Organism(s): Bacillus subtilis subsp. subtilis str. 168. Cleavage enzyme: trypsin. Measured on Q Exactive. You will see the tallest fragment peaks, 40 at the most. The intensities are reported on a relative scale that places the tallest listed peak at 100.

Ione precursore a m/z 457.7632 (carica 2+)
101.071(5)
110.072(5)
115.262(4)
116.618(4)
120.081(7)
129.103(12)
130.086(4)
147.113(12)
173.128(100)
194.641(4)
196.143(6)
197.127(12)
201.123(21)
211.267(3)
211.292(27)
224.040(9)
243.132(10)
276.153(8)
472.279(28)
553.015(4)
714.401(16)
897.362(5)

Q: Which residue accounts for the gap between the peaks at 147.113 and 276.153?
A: The spacing of 129.040 matches glutamate (E), whose residue mass is 129.043.

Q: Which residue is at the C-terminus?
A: Lysine [K].

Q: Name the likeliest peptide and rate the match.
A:
1) SLLEPVEK (99%)

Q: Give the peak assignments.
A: y(1)-H2O at 129.103 | y(1)-NH3 at 130.086 | y(1) at 147.113 | a(2) at 173.128 | int. PV at 197.127 | b(2) at 201.123 | int. LE at 243.132 | y(2) at 276.153 | y(4) at 472.279 | y(6) at 714.401

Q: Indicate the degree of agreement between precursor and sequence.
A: From the calculated m/z, 457.7633, an error of -0.2 ppm follows.

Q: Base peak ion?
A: Peak m/z 173.128 -> a(2): the first 2 residues (SL), charge 1+, minus CO.

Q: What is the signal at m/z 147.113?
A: m/z 147.113 = y(1); the last residue (K), charge 1+.